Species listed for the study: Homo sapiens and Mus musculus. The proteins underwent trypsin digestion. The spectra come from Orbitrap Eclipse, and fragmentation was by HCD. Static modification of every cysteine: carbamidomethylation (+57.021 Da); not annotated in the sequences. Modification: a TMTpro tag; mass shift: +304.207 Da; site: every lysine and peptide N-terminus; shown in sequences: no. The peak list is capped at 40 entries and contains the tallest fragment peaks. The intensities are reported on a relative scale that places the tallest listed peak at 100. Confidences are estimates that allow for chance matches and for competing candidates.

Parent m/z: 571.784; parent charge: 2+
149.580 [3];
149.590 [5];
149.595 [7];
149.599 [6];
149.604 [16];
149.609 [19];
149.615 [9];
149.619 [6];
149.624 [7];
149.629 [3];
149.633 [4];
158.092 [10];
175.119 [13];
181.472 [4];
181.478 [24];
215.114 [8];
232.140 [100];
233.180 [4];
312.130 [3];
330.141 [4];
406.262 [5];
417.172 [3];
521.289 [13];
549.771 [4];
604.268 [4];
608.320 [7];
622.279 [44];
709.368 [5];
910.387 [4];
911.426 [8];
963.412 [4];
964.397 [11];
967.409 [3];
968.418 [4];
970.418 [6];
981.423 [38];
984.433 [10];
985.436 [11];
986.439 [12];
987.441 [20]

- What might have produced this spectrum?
  1. TDSTSDGR (99%)

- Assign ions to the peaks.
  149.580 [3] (?);
149.590 [5] (?);
149.595 [7] (?);
149.599 [6] (?);
149.604 [16] (?);
149.609 [19] (?);
149.615 [9] (?);
149.619 [6] (?);
149.624 [7] (?);
149.629 [3] (?);
149.633 [4] (?);
158.092 [10] (y1-NH3);
175.119 [13] (y1);
181.472 [4] (?);
181.478 [24] (?);
215.114 [8] (y2-NH3);
232.140 [100] (y2);
233.180 [4] (?);
312.130 [3] (?);
330.141 [4] (y3-NH3);
406.262 [5] (b1);
417.172 [3] (y4-NH3);
521.289 [13] (b2);
549.771 [4] (?);
604.268 [4] (y6-H2O);
608.320 [7] (b3);
622.279 [44] (y6);
709.368 [5] (b4);
910.387 [4] (?);
911.426 [8] (b6);
963.412 [4] (?);
964.397 [11] (?);
967.409 [3] (?);
968.418 [4] (?);
970.418 [6] (?);
981.423 [38] (?);
984.433 [10] (?);
985.436 [11] (?);
986.439 [12] (?);
987.441 [20] (?)

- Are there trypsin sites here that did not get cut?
  There are none.

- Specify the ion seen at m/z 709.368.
  Peak at m/z 709.368, assigned b4: the first 4 residues (TDST), charge 1+.

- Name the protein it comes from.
  Cytoplasmic dynein 1 heavy chain 1 (DYNC1H1, Q14204, Homo sapiens), residues 4366 to 4373; number of other genes with the same peptide: 1.